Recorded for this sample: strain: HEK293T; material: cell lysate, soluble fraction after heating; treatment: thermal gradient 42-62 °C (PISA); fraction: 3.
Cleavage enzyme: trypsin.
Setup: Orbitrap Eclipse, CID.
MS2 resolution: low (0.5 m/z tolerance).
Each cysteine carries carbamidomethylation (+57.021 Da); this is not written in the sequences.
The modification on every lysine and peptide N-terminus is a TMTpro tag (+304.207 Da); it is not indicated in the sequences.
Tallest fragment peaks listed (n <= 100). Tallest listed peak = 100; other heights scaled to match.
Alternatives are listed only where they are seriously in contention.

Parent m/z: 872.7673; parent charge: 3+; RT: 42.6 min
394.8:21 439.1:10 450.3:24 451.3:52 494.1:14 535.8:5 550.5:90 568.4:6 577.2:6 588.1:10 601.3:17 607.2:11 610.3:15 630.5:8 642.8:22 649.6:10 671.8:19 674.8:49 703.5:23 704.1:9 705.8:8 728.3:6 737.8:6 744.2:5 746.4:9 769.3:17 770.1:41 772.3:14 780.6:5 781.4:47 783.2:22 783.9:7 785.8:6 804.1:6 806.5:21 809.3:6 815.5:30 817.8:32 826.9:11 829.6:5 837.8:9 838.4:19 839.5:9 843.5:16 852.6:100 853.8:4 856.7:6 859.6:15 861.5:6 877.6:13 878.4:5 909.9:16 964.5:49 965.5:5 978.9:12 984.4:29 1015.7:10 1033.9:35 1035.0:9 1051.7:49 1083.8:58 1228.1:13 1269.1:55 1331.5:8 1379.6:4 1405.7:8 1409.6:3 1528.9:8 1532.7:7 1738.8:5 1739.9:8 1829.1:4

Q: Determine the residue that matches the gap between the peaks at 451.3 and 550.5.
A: The match is valine (V): gap 99.2, residue mass 99.1.

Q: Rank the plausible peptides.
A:
- AM[Oxidation]HQAQTMEGCSSPMVVK [highly likely]

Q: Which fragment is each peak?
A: b(4)^2 (394.8) | y(1) (451.3) | y(2) (550.5) | b(8)^2 (610.3) | y(3) (649.6) | b(9)^2 (674.8) | b(10)^2 (703.5) | y(4) (780.6) | b(11)^2 (783.2) | y(12)-18^2 (806.5) | y(12)^2 (815.5) | b(12)-18^2 (817.8) | b(12)^2 (826.9) | b(5) or y(5)-18 (859.6) | b(13)-18^2 (861.5) | y(5) (877.6) | y(5) 13C (878.4) | b(14)-18^2 (909.9) | y(6) (964.5) | y(6) 13C (965.5) | y(15)^2 (978.9) | b(15)^2 (984.4) | b(16)^2 (1033.9) | y(7) (1051.7) | b(17)^2 (1083.8) | b(10) (1405.7) | y(11) (1528.9) | b(13) (1739.9) | y(14) (1829.1)

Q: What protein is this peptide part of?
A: CUGBP Elav-like family member 1 (CELF1, Q92879), residues 167 to 184.

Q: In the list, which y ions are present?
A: y1, y2, y3, y4, y5, y6, y7, y11, y12, y14 and y15.